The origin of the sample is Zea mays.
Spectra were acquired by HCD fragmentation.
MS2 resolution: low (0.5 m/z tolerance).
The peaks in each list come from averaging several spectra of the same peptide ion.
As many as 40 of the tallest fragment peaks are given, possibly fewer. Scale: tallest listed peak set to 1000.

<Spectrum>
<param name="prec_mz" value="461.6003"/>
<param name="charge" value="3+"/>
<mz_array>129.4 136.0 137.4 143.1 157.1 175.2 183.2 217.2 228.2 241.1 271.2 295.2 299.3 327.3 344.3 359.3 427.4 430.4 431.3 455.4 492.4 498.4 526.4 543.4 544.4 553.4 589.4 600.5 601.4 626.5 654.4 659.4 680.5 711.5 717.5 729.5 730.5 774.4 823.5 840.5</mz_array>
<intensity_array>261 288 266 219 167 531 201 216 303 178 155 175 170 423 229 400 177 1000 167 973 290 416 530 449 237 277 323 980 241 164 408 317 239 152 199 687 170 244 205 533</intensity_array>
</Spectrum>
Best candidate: RAVQAQEGIAALR [99%]
Modifications: none
Calculated monoisotopic mass: 1381.7790 Da
Bond coverage: 10 of 12
Explained peaks: y1-H2O (157.1), y1 (175.2), b2 (228.2), y2-NH3 (271.2), a3 (299.3), b3 (327.3), y3 (359.3), a4 (427.4), y4 (430.4), y4 iso1 (431.3), b4 (455.4), b5 (526.4), y5 (543.4), y6 (600.5), y6 iso1 (601.4), b6 (654.4), y7 (729.5), y7 iso1 (730.5), b8 (840.5)